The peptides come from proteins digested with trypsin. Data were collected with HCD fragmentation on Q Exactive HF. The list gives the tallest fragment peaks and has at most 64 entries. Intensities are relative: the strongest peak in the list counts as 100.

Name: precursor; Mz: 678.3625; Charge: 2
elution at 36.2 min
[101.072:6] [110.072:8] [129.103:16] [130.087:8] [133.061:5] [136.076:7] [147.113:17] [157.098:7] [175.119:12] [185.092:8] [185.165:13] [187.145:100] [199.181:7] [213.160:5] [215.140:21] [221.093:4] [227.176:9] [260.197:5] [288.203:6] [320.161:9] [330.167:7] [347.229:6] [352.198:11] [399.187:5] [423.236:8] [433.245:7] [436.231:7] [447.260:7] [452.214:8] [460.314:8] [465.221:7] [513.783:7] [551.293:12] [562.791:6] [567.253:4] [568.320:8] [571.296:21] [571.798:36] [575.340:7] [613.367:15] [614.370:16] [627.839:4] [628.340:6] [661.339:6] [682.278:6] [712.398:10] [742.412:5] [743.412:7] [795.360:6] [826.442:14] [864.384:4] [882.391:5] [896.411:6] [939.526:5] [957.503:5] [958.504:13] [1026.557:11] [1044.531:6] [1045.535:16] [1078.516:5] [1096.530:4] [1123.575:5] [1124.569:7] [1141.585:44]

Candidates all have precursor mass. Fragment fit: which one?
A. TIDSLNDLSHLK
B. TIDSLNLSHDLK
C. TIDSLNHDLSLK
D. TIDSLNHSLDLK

The answer is C, TIDSLNHDLSLK. Totals of matched b and y ions: 13 for A, 13 for B, 17 for C and 14 for D.

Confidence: 0.99
Matched peaks: 110.072: imm. H, 129.103: y(1)-H2O, 130.087: y(1)-NH3, 147.113: y(1), 187.145: a(2), 215.140: b(2), 260.197: y(2), 330.167: b(3), 347.229: y(3), 399.187: b(4)-H2O, 460.314: y(4), 513.783: y(9) 2+, 571.296: y(10) 2+, 575.340: y(5), 627.839: y(11) 2+, 628.340: y(11) 2+ isotope, 712.398: y(6), 826.442: y(7), 896.411: b(8), 939.526: y(8), 1026.557: y(9), 1078.516: b(10)-H2O, 1096.530: b(10), 1123.575: y(10)-H2O, 1124.569: y(10)-NH3, 1141.585: y(10)
Further peaks fit a co-eluting peptide: VLPSSQEPVELR, 2+, precursor 677.37. Ions: 175.119: y(1), 213.160: b(2), 288.203: y(2), 613.367: y(5), 742.412: y(6), 957.503: y(8), 1044.531: y(9)